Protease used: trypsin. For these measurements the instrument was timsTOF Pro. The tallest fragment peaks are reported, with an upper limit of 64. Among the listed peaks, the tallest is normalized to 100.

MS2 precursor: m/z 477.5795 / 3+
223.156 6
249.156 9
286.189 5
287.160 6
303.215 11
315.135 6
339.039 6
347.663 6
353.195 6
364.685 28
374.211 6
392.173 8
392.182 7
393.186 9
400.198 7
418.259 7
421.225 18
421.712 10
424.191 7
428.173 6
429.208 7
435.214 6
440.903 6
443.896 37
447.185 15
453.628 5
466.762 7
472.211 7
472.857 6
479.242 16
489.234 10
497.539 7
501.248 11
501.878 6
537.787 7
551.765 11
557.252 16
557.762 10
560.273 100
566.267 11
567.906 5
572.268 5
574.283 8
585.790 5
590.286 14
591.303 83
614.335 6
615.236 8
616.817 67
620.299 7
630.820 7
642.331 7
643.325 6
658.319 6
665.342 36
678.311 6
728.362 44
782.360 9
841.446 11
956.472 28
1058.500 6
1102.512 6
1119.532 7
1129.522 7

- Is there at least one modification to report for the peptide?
  Yes, it carries propionamide on C8.

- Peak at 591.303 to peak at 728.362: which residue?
  Difference 137.059, in line with histidine (H) (residue mass 137.059).

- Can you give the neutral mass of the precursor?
  Subtract 1.00728 from the m/z and multiply the result by 3: 1429.717 Da.

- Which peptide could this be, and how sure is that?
  TPIYDLHC[Propionamide]NKR
Confidence: 0.99

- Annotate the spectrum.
  * 286.19 = y2-NH3
* 303.22 = y2
* 364.69 = y5^2+
* 374.21 = PIY internal
* 392.18 = IYD internal
* 421.23 = y6^2+
* 443.90 = y10^3+
* 489.23 = PIYD internal
* 551.77 = y8-NH3^2+
* 560.27 = y8^2+
* 572.27 = b5-H2O
* 574.28 = y4-NH3
* 590.29 = b5
* 591.30 = y4
* 616.82 = y9^2+
* 620.30 = b10-NH3^2+
* 665.34 = y10^2+
* 728.36 = y5
* 841.45 = y6
* 956.47 = y7
* 1102.51 = y8-NH3
* 1119.53 = y8